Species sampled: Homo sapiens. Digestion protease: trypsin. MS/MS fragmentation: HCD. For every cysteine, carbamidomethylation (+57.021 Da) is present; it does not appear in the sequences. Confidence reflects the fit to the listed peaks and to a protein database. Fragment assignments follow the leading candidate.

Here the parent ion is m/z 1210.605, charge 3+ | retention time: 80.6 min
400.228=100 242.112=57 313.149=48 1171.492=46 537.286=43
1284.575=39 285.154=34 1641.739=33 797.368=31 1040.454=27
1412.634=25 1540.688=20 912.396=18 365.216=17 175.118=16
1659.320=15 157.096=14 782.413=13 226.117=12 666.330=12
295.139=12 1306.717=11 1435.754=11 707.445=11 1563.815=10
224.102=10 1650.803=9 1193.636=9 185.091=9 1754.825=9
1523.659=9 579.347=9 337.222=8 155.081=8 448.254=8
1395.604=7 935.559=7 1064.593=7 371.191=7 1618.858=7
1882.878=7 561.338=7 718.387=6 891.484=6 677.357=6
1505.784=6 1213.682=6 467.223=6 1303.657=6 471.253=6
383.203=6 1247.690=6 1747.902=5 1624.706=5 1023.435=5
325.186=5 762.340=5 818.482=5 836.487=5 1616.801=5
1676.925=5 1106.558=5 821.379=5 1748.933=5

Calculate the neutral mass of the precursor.
Result 3628.793 Da; calc: (m/z − 1.00728) × 3.

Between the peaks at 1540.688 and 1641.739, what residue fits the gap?
The difference is 101.051, which corresponds to threonine (T), residue mass 101.048.

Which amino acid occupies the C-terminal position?
Arginine (R).

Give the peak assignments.
155.081 int(PG); 157.096 a2; 175.118 y1; 185.091 b2; 224.102 b3-H2O; 226.117 int(PQ); 242.112 b3; 285.154 a4; 295.139 b4-H2O; 313.149 b4; 365.216 int(PGPL); 371.191 int(LEQ); 383.203 y3-NH3; 400.228 y3; 467.223 b6; 471.253 int(QLTQ); 537.286 y4; 579.347 int(PGPLTL); 666.330 y5; 677.357 b8; 762.340 y12-NH3++; 797.368 y6; 821.379 y13++; 891.484 b10; 912.396 y7; 1023.435 y8-NH3; 1040.454 y8; 1171.492 y9; 1247.690 b13; 1284.575 y10; 1395.604 y11-NH3; 1412.634 y11; 1505.784 b15; 1523.659 y12-NH3; 1540.688 y12; 1618.858 b16; 1624.706 y13-NH3; 1641.739 y13; 1650.803 y28-NH3++; 1659.320 y28++; 1747.902 b17; 1754.825 y14; 1882.878 y15

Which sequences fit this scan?
SPGAPGPLTLKEVEELEQLTQQLMQDMEHPQR
Est. probability: 99%

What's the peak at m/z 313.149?
The peak at m/z 313.149 is assigned to b4, which represents the first 4 residues (SPGA), charge 1+.

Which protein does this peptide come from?
Zyxin (ZYX, Q15942), residues 344 to 375.